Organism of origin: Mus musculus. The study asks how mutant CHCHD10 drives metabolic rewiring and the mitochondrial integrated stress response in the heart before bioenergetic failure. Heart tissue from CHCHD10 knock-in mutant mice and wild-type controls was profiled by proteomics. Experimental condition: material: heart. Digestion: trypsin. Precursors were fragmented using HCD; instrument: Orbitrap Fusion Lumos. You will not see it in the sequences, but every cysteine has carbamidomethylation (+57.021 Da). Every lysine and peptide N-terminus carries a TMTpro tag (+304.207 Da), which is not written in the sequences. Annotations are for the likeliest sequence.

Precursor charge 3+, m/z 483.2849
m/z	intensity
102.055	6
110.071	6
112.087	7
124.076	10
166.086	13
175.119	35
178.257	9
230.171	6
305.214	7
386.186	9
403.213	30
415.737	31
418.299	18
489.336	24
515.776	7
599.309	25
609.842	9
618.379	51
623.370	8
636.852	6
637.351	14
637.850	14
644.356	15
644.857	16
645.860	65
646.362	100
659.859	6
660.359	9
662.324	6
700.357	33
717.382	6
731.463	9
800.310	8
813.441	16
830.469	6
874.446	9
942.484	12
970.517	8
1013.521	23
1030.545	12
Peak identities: 175.119: y1 +R; 403.213: y3 +PM; 717.382: y6 +TGR; 830.469: y7 +L; 415.737: y7++; 1030.545: y9 +AE; 515.776: y9++; 418.299: b1 +L; 489.336: b2 +A; 618.379: b3 +E; 731.463: b4 +L; 386.186: y3-NH3; 599.309: y5-NH3; 700.357: y6-NH3; 813.441: y7-NH3; 942.484: y8-NH3; 1013.521: y9-NH3; 102.055: Imm-E; 112.087: Imm-R-NH3; 305.214: intact tag
Peptide: LAELTGRPMR (very high, 99%)
Modified residues: only the fixed ones; Chemical formula: C56[13C]7H111N17[15N]2O17S; Backbone bonds with an ion: 6 of 9; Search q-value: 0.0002; From protein: Lys-63-specific deubiquitinase BRCC36 (Brcc3, P46737); Protein positions: 107-116; Stretches of unproven order: T5-R7, P8-M9